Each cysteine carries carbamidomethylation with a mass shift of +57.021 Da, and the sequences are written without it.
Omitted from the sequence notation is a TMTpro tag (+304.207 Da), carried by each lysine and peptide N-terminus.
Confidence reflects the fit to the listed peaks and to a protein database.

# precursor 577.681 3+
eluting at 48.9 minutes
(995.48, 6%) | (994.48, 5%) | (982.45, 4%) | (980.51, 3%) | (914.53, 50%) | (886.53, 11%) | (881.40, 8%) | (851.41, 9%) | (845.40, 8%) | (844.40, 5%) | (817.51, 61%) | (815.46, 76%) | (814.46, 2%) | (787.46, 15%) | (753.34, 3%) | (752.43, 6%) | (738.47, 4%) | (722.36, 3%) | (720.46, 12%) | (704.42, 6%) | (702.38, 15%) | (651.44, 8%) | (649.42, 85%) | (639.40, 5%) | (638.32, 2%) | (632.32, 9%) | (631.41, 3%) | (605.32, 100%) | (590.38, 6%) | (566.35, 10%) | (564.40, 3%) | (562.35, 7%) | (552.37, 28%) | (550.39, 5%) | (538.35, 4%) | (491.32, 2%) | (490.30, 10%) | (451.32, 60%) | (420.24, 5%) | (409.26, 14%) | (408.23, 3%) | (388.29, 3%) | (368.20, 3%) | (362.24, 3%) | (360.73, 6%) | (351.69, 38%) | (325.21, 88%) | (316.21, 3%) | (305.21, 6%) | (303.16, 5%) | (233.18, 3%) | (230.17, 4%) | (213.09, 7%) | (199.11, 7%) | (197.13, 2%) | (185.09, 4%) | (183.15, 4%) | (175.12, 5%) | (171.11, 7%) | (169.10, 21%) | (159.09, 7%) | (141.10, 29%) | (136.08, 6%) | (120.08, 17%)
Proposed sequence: GQDPLVPAPTK
Confidence: 0.99
Intensity explained: 75%; Bond coverage: 10 of 10; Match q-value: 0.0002; Source protein: Microtubule-associated protein 6 (Map6, Q7TSJ2); Residues: 852-862; Order taken from the database: none
Fragment ions: internal PA-CO = 141.10, internal PA = 169.10, internal PT-CO = 171.11, internal DP-CO = 185.09, internal VP = 197.13, internal PT = 199.11, internal DP = 213.09, intact tag = 305.21, y3-H2O^2 = 316.21, y3^2 = 325.21, y4^2 = 360.73, b1 = 362.24, y5^2 = 409.26, y1 = 451.32, b2 = 490.30, y2 = 552.37, b3 = 605.32, y3-H2O = 631.41, y3 = 649.42, b4 = 702.38, y4 = 720.46, a5 = 787.46, b5 = 815.46, y5 = 817.51, a6 = 886.53, b6 = 914.53

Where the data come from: Source organism: Mus musculus. Recorded for this sample: extract: streptavidin-enriched biotinylated proteins; fraction: fraction 5. Proteins were proteolysed with trypsin. Fragmentation technique: HCD.